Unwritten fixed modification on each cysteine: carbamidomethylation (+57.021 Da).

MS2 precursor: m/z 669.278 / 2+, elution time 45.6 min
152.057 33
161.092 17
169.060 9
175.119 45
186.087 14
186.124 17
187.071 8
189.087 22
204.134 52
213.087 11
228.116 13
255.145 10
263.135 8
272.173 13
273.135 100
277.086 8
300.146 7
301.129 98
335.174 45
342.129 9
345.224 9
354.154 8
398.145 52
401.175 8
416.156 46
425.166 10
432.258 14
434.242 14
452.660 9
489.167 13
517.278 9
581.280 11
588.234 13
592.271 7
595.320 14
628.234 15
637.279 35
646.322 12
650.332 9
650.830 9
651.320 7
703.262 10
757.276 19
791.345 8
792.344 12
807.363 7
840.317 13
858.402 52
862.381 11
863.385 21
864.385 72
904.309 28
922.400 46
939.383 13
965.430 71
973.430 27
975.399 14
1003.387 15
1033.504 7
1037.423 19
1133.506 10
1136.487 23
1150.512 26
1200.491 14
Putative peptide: HYDPDEM[Oxidation]VMGK, 99%
PTMs: oxidation on M7
Elemental formula: C56H84N14O20S2
Theoretical neutral mass: 1336.5428 Da
Explained intensity: 60%
Bond coverage: 8 of 10
Protein's organism: Ruegeria pomeroyi
Precursor neutral mass: 1336.541 Da
Order not fixed by the main ion series: P4-D5, G10-K11
Peaks accounted for: 204.13 -> y2+ | 335.17 -> y3+ | 434.24 -> y4+ | 581.28 -> y5+ | 922.40 -> y8+ | 1037.42 -> y9+ | 1200.49 -> y10+ | 301.13 -> b2+ | 416.16 -> b3+ | 628.23 -> b5+ | 757.28 -> b6+ | 904.31 -> b7+ | 452.66 -> b7++ | 1003.39 -> b8+ | 186.12 -> y2-H2O+ | 517.28 -> y5-CH4SO+ | 646.32 -> y6-CH4SO+ | 858.40 -> y8-CH4SO+ | 973.43 -> y9-CH4SO+ | 1136.49 -> y10-CH4SO+ | 398.15 -> b3-H2O+ | 840.32 -> b7-CH4SO+ | 939.38 -> b8-CH4SO+ | 273.14 -> a2+ | 637.28 -> precursor-CH4SO++ | 213.09 -> internal DP | 277.09 -> internal EM[Oxidation] | 342.13 -> internal PDE | 489.17 -> internal PDEM[Oxidation] | 588.23 -> internal PDEM[Oxidation]V

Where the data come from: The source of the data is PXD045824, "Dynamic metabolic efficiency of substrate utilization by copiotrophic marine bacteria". Species listed for the study: Alteromonas macleodii and Ruegeria pomeroyi DSS-3. Experimental condition: strain: DSS-3; material: cells; medium: glucose + acetate. The digestion used trypsin. Run on Orbitrap Fusion.